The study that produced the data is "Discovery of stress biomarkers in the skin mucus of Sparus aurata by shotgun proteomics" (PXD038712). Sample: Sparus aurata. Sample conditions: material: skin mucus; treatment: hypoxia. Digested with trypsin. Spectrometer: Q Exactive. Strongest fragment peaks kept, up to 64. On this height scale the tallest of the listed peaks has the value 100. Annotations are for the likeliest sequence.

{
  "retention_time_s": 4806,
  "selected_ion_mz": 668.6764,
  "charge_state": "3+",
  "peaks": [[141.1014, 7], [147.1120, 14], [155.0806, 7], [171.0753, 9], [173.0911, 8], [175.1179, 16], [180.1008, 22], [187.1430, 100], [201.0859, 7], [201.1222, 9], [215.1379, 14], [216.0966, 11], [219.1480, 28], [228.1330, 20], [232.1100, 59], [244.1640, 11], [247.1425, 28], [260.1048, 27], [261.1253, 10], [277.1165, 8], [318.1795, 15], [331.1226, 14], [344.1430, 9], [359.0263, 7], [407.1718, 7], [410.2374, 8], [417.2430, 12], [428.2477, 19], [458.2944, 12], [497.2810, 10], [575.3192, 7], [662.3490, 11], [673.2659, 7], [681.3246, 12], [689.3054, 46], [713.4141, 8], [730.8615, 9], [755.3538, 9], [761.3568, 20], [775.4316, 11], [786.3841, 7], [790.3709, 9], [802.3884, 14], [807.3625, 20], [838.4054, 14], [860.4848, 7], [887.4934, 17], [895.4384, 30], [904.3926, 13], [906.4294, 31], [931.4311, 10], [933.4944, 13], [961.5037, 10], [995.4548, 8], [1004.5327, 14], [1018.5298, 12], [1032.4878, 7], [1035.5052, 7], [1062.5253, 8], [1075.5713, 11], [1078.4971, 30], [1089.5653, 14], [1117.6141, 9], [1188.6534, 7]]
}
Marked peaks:
mz,ion
147.11,y1 +K
775.43,y6
933.49,y8 +SA
1004.53,y9 +A
1117.61,y10 +L
1188.65,y11 +A
895.44,y16^2
215.14,b2 +TI
187.14,a2
344.14,int IDD
Proposed peptide: TIDDLEEALASAKEENKK, probability 0.90
PTMs: none; Chemical formula: C84H142N22O34; Calculated monoisotopic mass: 2003.0059 Da; Precursor mass error: +0.7 ppm; Bond coverage: 7 of 17; Source protein: Tropomyosin alpha-3 chain-like (LOC115581997, A0A671UX99); Organism: Sparus aurata; Neutral mass: 2003.007 Da